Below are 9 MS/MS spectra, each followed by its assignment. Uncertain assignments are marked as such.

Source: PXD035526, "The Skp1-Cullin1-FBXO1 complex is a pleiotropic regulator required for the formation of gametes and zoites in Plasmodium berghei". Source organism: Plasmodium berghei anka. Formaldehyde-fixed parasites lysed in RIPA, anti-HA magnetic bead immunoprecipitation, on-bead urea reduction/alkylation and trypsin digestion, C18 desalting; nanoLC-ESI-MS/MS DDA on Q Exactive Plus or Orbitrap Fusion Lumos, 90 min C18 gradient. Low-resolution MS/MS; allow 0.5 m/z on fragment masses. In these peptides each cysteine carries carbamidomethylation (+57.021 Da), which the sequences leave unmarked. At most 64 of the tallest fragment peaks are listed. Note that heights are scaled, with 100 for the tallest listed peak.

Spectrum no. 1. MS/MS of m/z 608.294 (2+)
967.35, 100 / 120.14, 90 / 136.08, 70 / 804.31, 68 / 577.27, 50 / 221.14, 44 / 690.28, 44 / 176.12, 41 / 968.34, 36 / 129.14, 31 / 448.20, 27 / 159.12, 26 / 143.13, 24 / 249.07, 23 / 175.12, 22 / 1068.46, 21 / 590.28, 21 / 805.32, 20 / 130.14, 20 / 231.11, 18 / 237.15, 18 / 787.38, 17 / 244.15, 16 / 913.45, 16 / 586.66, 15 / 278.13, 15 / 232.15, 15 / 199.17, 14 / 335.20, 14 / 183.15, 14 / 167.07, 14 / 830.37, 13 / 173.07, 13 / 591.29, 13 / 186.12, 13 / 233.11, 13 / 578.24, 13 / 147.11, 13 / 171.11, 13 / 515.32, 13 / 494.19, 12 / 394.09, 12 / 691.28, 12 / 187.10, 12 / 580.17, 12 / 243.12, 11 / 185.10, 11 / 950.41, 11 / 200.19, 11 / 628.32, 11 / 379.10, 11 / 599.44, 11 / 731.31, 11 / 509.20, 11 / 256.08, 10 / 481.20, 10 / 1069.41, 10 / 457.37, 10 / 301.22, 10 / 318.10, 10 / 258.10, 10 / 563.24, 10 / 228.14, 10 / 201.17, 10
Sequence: FTYNLELCR (99%)
Ions assigned: y1 = 175.12, y2 = 335.20, y3 = 448.20, y4 = 577.27, y5 = 690.28, y6 = 804.31, y7 = 967.35, y8 = 1068.46, b2 = 249.07, y2-NH3 = 318.10, y6-NH3 = 787.38, y7-NH3 = 950.41, b2-H2O = 231.11, b3-H2O = 394.09, b4-NH3 = 509.20, a2 = 221.14, parent-H2O(2+) = 599.44, imm. Y = 136.08, y4 M+1 = 578.24, y5 M+1 = 691.28, y6 M+1 = 805.32, y7 M+1 = 968.34, y8 M+1 = 1069.41

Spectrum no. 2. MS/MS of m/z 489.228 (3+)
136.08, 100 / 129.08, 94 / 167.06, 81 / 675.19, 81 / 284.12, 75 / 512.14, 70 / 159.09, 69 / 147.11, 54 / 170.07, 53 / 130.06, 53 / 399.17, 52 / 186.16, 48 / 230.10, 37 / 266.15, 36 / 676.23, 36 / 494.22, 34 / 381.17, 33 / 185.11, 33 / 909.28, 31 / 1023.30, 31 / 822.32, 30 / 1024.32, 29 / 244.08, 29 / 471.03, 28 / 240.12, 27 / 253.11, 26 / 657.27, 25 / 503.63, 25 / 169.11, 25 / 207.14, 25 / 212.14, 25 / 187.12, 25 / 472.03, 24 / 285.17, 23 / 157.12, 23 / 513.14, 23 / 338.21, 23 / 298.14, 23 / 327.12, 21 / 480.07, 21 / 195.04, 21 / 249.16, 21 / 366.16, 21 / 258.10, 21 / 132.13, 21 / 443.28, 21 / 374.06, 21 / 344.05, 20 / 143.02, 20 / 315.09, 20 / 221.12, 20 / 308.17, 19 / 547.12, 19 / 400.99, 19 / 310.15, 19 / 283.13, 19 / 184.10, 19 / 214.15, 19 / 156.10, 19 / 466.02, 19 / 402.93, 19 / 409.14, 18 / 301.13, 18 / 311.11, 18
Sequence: NN[+0.9840]NVNSFYIDHK (70%) or N[+0.9840]NNVNSFYIDHK (25%)
Ions assigned, assuming the first: y1 = 147.11, y2 = 284.12, y3 = 399.17, y5 = 675.19, y5(2+) = 338.21, y6 = 822.32, y7 = 909.28, y8 = 1023.30, b2 = 230.10, b3 = 344.05, b4 = 443.28, y1-H2O = 129.08, y2-H2O = 266.15, y5-H2O = 657.27, y4 or y8(2+) = 512.14, imm. Y = 136.08

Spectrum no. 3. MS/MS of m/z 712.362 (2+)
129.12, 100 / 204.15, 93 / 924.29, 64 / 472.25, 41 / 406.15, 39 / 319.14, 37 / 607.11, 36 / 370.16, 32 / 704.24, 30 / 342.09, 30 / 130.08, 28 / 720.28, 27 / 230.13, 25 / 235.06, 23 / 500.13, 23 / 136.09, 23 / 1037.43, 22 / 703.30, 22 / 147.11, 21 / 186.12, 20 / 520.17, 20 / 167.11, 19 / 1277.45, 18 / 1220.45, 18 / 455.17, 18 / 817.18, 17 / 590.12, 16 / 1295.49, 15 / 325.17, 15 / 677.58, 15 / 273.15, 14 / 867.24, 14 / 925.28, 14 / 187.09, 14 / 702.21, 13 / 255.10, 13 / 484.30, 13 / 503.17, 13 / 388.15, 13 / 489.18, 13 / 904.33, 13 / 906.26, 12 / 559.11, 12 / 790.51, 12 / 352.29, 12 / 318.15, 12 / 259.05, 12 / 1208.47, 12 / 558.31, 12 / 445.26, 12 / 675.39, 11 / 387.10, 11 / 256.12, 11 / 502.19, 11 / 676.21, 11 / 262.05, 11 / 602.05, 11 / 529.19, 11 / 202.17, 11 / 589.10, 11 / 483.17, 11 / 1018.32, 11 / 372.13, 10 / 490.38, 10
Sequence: KSGNIGFLSNSN[+0.9840]GK (99%)
Ions assigned: y1 = 147.11, y2 = 204.15, y3 = 319.14, y4 = 406.15, y5 = 520.17, y6 = 607.11, y7 = 720.28, y8 = 867.24, y9 = 924.29, y10 = 1037.43, y12 = 1208.47, y13 = 1295.49, b3 = 273.15, b4 = 387.10, b5 = 500.13, b7 = 704.24, b8 = 817.18, b9 = 904.33, b10 = 1018.32, b12 = 1220.45, b13 = 1277.45, y1-H2O = 129.12, y2-H2O = 186.12, y4-H2O = 388.15, y5-H2O = 502.19, y5-NH3 = 503.17, y6-H2O = 589.10, y6-NH3 = 590.12, y7-H2O = 702.21, y9-H2O = 906.26, b3-H2O = 255.10, b4-NH3 = 370.16, b5-NH3 = 483.17, a5 = 472.25, a6 = 529.19, y9 M+1 = 925.28

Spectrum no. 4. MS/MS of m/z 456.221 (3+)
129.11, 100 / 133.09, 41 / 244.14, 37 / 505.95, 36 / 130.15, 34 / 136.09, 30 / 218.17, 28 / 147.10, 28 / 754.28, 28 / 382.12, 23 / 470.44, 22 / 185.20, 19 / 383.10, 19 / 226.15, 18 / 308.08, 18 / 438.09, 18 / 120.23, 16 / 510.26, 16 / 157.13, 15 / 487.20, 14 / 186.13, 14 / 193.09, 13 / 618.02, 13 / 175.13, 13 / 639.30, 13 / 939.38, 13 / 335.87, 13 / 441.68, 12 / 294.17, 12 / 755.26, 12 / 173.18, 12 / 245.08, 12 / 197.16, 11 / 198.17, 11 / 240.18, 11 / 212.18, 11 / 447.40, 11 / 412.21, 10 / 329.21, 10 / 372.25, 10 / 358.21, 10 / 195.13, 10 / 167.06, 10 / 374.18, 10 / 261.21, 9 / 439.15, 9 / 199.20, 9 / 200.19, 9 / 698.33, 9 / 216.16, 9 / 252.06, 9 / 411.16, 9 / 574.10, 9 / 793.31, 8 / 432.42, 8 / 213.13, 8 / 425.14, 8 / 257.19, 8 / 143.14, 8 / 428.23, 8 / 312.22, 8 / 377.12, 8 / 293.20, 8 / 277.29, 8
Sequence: NQ[+0.9840]LAGKDEYEAK (50%) or N[+0.9840]QLAGKDEYEAK (45%)
Ions assigned, assuming the first: y1 = 147.10, y2 = 218.17, y4 = 510.26, y5 = 639.30, y6 = 754.28, y7(2+) = 441.68, y8 = 939.38, y8(2+) = 470.44, y9(2+) = 505.95, b2 = 244.14, b4 = 428.23, y1-H2O = 129.11, b4-NH3 = 411.16, a2 = 216.16, a3 or y3-H2O = 329.21, imm. Y = 136.09, y6 M+1 = 755.26

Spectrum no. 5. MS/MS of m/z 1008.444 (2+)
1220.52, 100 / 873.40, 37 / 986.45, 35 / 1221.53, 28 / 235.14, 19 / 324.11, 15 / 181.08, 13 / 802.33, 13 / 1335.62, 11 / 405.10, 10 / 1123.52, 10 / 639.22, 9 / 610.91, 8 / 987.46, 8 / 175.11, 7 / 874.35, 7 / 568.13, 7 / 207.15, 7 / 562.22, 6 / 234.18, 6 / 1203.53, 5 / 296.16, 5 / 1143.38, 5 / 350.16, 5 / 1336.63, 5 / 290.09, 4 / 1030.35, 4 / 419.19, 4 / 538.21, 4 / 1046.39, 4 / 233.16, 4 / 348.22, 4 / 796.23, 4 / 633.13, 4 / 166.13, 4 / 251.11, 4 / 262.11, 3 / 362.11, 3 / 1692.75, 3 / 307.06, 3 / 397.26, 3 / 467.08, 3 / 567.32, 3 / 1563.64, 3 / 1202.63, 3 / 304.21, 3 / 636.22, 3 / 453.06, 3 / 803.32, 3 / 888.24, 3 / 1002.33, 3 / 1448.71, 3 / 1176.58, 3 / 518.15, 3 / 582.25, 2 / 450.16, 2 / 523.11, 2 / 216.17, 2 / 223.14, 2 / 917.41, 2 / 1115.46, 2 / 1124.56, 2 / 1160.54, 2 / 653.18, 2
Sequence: YCEDLDPHLAYTAYER (99%)
Ions assigned: y1 = 175.11, y2 = 304.21, y3 = 467.08, y4 = 538.21, y5 = 639.22, y6 = 802.33, y7 = 873.40, y8 = 986.45, y9 = 1123.52, y9(2+) = 562.22, y10 = 1220.52, y10(2+) = 610.91, y11 = 1335.62, y12 = 1448.71, y13 = 1563.64, y14 = 1692.75, b2 = 324.11, b3 = 453.06, b4 = 568.13, b6 = 796.23, b8 = 1030.35, b9 = 1143.38, y3-NH3 = 450.16, y10-H2O = 1202.63, y10-NH3 = 1203.53, b2-NH3 = 307.06, a2 = 296.16, a5 = 653.18, a8 = 1002.33, a9 = 1115.46, y6 M+1 = 803.32, y7 M+1 = 874.35, y8 M+1 = 987.46, y9 M+1 = 1124.56, y10 M+1 = 1221.53, y11 M+1 = 1336.63

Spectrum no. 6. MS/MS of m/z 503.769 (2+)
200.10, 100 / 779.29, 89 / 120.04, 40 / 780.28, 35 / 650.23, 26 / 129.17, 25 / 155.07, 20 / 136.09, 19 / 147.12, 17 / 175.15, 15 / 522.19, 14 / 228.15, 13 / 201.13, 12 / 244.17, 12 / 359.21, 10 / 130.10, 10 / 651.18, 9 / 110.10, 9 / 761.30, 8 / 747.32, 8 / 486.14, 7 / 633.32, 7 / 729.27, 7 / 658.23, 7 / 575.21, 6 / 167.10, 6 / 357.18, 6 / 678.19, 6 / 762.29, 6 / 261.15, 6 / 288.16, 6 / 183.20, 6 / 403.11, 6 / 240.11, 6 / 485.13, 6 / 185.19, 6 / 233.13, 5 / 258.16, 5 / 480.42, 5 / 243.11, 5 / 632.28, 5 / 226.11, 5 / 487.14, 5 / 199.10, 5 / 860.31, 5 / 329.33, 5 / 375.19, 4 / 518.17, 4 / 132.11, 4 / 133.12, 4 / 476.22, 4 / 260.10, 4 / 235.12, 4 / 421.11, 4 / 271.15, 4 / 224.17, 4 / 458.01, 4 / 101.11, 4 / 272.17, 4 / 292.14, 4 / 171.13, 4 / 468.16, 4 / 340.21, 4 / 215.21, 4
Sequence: LNQ[+0.9840]KFNNK (98%)
Ions assigned: y1 = 147.12, y2 = 261.15, y3 = 375.19, y4 = 522.19, y5 = 650.23, y6 = 779.29, b2 = 228.15, b4 = 485.13, b5 = 632.28, b7 = 860.31, y1-H2O = 129.17, y2-NH3 = 244.17, y5-NH3 = 633.32, y6-H2O = 761.30, b3-NH3 = 340.21, b4-NH3 = 468.16, b6-NH3 = 729.27, a2 = 200.10, imm. F = 120.04, y5 M+1 = 651.18, y6 M+1 = 780.28

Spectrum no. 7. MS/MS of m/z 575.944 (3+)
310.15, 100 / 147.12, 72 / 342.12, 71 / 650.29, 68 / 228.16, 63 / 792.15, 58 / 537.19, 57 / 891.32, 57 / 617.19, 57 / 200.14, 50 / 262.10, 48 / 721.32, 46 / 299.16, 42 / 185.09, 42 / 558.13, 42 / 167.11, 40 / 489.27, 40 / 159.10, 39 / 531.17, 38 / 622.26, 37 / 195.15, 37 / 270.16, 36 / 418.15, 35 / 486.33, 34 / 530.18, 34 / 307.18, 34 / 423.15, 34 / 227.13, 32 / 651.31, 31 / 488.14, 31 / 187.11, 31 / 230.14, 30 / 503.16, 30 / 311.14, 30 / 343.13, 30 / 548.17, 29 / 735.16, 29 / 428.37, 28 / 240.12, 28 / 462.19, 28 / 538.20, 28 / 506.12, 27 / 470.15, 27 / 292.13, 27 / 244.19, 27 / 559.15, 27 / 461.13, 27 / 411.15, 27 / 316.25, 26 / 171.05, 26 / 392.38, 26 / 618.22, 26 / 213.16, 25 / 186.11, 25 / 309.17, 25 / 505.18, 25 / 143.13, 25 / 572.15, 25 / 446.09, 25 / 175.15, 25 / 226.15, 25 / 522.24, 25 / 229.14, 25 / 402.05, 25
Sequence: FGHFQCNNAINIYK (99%)
Ions assigned: y1 = 147.12, y2 = 310.15, y3 = 423.15, y4 = 537.19, y5 = 650.29, y6 = 721.32, y7(2+) = 418.15, b3 = 342.12, b4 = 489.27, b5 = 617.19, b5(2+) = 309.17, b7 = 891.32, b7(2+) = 446.09, b8(2+) = 503.16, y2-H2O = 292.13, y4 M+1 = 538.20, b5 M+1 = 618.22, y5 M+1 = 651.31

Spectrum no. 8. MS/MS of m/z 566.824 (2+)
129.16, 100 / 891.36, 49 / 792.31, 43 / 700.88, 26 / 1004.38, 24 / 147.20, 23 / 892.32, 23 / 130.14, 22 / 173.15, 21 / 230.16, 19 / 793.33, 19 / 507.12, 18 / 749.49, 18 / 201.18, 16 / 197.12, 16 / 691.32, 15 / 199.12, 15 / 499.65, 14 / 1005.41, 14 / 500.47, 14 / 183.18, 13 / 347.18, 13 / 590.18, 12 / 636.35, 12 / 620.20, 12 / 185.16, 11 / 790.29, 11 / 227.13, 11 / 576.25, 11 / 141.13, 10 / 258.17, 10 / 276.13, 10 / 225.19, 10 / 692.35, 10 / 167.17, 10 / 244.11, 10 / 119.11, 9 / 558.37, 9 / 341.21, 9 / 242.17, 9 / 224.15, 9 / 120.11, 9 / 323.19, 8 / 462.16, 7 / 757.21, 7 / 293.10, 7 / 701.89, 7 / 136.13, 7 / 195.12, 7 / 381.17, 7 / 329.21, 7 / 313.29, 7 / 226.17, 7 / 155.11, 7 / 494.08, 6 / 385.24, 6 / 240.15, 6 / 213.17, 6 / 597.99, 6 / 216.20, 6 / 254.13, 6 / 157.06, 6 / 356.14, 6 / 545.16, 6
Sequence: KLVTALCAEK (99%)
Ions assigned: y2 = 276.13, y3 = 347.18, y4 = 507.12, y5 = 620.20, y6 = 691.32, y7 = 792.31, y8 = 891.36, y9 = 1004.38, b2 = 242.17, b3 = 341.21, y1-H2O = 129.16, y3-H2O = 329.21, b2-H2O = 224.15, b3-H2O = 323.19, a3 = 313.29, y7 M+1 = 793.33, y8 M+1 = 892.32, y9 M+1 = 1005.41

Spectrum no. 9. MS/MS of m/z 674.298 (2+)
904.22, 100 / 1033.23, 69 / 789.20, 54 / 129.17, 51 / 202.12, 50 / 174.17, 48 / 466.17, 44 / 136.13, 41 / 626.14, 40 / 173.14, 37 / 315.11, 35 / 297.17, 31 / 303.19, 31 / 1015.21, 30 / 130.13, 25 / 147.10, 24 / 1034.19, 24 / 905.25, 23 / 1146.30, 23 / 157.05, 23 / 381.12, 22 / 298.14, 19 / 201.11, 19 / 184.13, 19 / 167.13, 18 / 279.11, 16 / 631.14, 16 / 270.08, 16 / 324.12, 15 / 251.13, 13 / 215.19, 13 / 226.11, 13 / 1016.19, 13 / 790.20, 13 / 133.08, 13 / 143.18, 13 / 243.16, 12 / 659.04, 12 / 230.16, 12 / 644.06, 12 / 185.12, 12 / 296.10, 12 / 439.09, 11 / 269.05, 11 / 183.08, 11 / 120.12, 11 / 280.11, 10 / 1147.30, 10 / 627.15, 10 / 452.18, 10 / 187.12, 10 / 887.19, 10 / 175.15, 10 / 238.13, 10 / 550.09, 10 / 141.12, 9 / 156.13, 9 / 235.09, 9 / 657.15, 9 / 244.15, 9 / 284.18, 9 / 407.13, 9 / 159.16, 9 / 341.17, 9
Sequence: NSLEN[+0.9840]YCYGVK (99%)
Ions assigned: y1 = 147.10, y3 = 303.19, y4 = 466.17, y5 = 626.14, y6 = 789.20, y7 = 904.22, y8 = 1033.23, y9 = 1146.30, b2 = 202.12, b3 = 315.11, y1-H2O = 129.17, y7-NH3 = 887.19, b3-H2O = 297.17, a2 = 174.17, imm. Y = 136.13, y5 M+1 = 627.15, y6 M+1 = 790.20, y7 M+1 = 905.25, y8 M+1 = 1034.19, y9 M+1 = 1147.30